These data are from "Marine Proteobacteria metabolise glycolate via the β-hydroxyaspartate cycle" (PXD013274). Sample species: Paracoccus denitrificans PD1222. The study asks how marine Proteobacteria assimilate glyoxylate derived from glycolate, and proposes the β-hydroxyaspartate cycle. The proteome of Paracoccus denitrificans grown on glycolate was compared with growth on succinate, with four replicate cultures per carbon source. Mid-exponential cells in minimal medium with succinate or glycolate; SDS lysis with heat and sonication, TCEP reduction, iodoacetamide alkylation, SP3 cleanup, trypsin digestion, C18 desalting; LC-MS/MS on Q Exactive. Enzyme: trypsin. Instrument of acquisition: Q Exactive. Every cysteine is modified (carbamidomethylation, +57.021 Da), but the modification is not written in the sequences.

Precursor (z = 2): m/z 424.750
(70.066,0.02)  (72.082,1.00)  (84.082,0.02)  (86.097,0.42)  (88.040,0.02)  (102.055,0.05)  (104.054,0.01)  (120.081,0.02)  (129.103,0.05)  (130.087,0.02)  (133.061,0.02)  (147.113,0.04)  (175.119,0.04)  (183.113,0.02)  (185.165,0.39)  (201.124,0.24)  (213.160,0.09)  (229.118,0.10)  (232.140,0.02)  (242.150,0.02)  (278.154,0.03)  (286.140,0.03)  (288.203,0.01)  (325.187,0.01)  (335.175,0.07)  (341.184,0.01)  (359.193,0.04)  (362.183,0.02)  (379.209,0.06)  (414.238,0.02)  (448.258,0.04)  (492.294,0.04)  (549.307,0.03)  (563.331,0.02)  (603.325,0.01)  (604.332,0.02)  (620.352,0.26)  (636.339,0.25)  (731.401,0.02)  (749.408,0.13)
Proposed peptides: {"VLSTLGMK": "99%"}
PTMs: none; Theoretical neutral mass: 847.4837 Da; Matched intensity: 74%; Bond coverage: 6 of 7; Protein: Protein translocase subunit SecA (secA, A1B592); Residues: 601-608; Species: Paracoccus denitrificans; Measured neutral mass: 847.485 Da; Residues whose order the peaks leave open: V1-L2
Fragment matches:
* 72.082 = Imm-V
* 84.082 = Imm-K-NH3
* 86.097 = Imm-L/I
* 104.054 = Imm-M
* 129.103 = y1-H2O
* 130.087 = y1-NH3
* 147.113 = y1
* 183.113 = LS-H2O internal
* 185.165 = a2
* 201.124 = LS internal
* 213.160 = b2
* 278.154 = y2
* 335.175 = y3
* 359.193 = STLG internal
* 448.258 = y4
* 549.307 = y5
* 636.339 = y6
Apparently also in the isolation window: VEGAIFGR (2+, m/z 424.74): y1 175.119, b2 229.118, y2 232.140, b3 286.140, y3 379.209, y4 492.294, y5 563.331, y6 620.352